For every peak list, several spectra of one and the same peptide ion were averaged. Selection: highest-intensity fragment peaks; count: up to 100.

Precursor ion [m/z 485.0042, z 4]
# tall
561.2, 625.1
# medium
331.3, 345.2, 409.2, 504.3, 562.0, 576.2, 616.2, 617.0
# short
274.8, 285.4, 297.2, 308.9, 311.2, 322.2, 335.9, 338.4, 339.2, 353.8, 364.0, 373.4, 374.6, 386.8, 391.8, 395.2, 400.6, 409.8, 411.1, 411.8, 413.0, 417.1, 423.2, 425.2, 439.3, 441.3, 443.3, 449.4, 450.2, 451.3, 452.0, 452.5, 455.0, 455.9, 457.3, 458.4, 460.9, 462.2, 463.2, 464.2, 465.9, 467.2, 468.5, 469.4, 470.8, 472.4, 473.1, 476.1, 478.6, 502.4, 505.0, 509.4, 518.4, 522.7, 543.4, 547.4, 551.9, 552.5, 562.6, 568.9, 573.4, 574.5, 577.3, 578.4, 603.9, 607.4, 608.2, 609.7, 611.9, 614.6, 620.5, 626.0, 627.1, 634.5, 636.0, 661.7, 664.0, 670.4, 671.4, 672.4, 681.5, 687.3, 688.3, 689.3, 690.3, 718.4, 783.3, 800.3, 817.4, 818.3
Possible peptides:
- DHC(+57.02)YLQLSHLPAEILK - 99%
Formula: C87H137N23O25S | Calculated mass: 1935.9877 Da | Intensity explained: 52% | Bonds covered: 6 of 15 | Protein: Probable succinate dehydrogenase [ubiquinone] flavoprotein subunit, mitochondrial (sdh1, Q9UTJ7) | Order not shown by the fragments: D1-Y4, H9-L10, P11-K16
Interpreted peaks: 625.1 [y11^2+], 561.2 [y10^2+], 576.2 [b4], 409.2 [b6^2+], 345.2 [b5^2+], 504.3 [y9^2+], 577.3 [b4 isotope], 689.3 [b5], 465.9 [b7^2+], 417.1 [y11^3+], 670.4 [y6], 460.9 [y8^2+], 690.3 [b5 isotope], 817.4 [b6], 671.4 [y6 isotope], 818.3 [b6 isotope]

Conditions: In terms of species, the sample is from Schizosaccharomyces pombe. Note that fragmentation was by CID. Fragment m/z values are accurate only to about 0.5.